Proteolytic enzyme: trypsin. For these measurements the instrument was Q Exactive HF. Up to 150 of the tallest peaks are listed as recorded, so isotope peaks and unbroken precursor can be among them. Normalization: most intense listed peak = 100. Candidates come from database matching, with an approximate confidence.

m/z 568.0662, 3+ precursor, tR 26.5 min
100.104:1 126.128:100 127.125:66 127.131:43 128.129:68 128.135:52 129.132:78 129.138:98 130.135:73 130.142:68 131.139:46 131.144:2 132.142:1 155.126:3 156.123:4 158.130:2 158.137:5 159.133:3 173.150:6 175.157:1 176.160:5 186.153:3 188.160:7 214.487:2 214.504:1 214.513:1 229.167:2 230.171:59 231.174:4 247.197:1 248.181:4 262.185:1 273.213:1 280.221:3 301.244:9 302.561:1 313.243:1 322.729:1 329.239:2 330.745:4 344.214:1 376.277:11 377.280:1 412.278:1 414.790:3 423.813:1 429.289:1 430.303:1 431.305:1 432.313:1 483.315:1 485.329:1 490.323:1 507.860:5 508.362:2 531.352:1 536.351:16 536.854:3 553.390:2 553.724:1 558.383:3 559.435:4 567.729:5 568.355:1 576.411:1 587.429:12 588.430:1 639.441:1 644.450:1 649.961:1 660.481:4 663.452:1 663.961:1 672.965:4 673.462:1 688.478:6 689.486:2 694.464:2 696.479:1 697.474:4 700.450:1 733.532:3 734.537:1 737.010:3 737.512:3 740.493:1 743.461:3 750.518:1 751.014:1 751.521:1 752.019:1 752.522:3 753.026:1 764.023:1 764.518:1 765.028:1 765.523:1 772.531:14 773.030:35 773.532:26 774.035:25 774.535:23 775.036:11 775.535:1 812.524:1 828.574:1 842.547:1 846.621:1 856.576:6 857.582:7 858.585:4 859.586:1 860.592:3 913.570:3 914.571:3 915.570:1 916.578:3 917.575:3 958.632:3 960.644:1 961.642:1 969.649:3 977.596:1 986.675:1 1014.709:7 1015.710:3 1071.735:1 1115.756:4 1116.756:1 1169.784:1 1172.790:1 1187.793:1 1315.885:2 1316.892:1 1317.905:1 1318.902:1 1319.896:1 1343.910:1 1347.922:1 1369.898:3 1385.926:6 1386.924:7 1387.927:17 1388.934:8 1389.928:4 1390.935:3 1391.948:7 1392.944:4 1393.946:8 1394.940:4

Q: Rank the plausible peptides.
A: (+229.16)-K(+229.16)TPALK(+229.16)K(+229.16) [98%]

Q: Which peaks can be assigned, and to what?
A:
- tag reporter, 126.128
- tag reporter, 127.125
- tag reporter, 127.131
- tag reporter, 128.129
- tag reporter, 128.135
- tag reporter, 129.132
- tag reporter, 129.138
- tag reporter, 130.135
- tag reporter, 130.142
- tag reporter, 131.139
- tag reporter, 131.144
- tag reporter isotope, 132.142
- whole tag, 230.171
- whole tag isotope, 231.174
- y1, 376.277
- y1 isotope, 377.280
- y3²⁺, 423.813
- b5²⁺, 485.329
- y5²⁺, 507.860
- y5²⁺ isotope, 508.362
- y6²⁺, 558.383
- a1, 559.435
- b1, 587.429
- b1 isotope, 588.430
- a2, 660.481
- b6²⁺, 663.961
- b2, 688.478
- b2 isotope, 689.486
- y2, 733.532
- y2 isotope, 734.537
- a4, 828.574
- y3, 846.621
- b4, 856.576
- b5, 969.649
- y5, 1014.709
- y5 isotope, 1015.710
- y6, 1115.756
- y6 isotope, 1116.756

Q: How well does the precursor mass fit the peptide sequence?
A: Theoretical m/z = 568.0635, thus error = +4.7 ppm.

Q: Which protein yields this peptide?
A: Titin (Ttn, A2ASS6), residues 9451 to 9457.

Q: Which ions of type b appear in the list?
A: b1, b2, b4, b5 and b6.

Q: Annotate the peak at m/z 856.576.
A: For m/z 856.576, the assignment is b4: the first 4 residues (KTPA), charge 1+.